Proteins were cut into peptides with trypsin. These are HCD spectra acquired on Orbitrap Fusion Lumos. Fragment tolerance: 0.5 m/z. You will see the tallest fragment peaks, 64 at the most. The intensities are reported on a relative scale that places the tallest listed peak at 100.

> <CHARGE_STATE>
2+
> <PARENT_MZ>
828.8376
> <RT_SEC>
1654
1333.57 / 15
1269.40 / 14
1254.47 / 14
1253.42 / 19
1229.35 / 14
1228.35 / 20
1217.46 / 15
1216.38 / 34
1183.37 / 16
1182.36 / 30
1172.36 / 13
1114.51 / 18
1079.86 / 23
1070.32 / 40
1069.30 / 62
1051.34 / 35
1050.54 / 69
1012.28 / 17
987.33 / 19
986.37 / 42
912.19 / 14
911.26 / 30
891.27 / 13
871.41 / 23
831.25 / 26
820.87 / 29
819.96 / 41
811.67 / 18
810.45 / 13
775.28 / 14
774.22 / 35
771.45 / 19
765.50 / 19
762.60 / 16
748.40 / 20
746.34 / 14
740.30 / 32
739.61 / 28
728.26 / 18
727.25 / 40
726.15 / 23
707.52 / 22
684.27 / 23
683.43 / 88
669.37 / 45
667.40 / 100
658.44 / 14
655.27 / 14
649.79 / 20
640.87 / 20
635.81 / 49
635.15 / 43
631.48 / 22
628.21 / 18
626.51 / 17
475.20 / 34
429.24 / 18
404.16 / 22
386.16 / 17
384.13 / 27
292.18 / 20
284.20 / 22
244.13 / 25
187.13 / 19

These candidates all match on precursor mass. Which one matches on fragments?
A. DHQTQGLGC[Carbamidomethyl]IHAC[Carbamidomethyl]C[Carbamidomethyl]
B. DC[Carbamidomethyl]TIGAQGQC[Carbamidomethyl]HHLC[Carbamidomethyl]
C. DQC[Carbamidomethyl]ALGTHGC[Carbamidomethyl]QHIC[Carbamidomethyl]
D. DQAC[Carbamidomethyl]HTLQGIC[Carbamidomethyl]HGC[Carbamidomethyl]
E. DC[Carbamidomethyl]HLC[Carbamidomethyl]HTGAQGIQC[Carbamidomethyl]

Candidate C: DQC[Carbamidomethyl]ALGTHGC[Carbamidomethyl]QHIC[Carbamidomethyl].

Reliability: firm
Ions assigned:
ion	m/z
b2	244.13
y2	292.18
b3-H2O	386.16
b3	404.16
y3	429.24
b4	475.20
b6-NH3	628.21
b12²⁺	683.43
y12²⁺	707.52
b7	746.34
y13²⁺	771.45
y6	774.22
y6 13C	775.28
prec-H2O²⁺	819.96
y7	911.26
y7 13C	912.19
y8	1012.28
y9	1069.30
y9 13C	1070.32
y10	1182.36
y10 13C	1183.37
b11	1228.35
b11 13C	1229.35
y11	1253.42
y11 13C	1254.47